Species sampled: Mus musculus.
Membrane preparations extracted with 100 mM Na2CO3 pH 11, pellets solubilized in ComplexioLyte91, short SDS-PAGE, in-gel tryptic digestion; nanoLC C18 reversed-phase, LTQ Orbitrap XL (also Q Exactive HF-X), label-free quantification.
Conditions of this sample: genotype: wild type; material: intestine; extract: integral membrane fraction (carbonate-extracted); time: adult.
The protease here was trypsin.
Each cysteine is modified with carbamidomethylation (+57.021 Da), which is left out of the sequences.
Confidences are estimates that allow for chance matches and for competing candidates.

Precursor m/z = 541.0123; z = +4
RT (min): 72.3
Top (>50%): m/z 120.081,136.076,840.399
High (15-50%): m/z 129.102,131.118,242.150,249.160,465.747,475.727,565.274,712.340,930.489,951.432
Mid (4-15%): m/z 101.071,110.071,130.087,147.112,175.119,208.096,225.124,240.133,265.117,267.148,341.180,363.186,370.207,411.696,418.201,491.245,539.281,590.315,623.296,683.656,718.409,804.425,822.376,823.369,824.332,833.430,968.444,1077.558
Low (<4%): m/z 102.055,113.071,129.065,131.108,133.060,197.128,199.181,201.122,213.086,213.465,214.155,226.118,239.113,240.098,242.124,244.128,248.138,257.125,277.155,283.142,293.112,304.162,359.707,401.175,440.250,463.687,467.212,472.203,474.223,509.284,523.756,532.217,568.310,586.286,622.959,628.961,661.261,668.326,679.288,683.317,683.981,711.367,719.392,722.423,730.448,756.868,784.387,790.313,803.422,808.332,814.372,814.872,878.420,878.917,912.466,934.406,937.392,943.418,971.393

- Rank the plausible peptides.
  LYEKDCQFFPDKVQSEK, 99%

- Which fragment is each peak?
  imm. Q = 101.071, imm. E = 102.055, imm. F = 120.081, y1-H2O = 129.102, y1-NH3 = 130.087, imm. Y = 136.076, y1 = 147.112, a2 = 249.160, b2 = 277.155, PDK internal = 341.180, y6++ = 359.707, y3 = 363.186, PDKV internal = 440.250, y8++ = 465.747, y4-NH3 = 474.223, y4 = 491.245, KDCQ internal = 532.217, y9++ = 539.281, PDKVQ internal = 568.310, y5 = 590.315, y15+++ = 628.961, y11-NH3++ = 668.326, y16+++ = 683.317, y16+++ isotope = 683.656, y6 = 718.409, y13++ = 814.372, y13++ isotope = 814.872, y7 = 833.430, y14++ = 878.420, y14++ isotope = 878.917, y8-H2O = 912.466, y8 = 930.489, y9 = 1077.558
Probably co-isolated: LQQFFNER (2+), giving y1 = 175.119, b2 = 242.150, y2 = 304.162, b3 = 370.207, y3 = 418.201, y4 = 565.274, y5 = 712.340, y6 = 840.399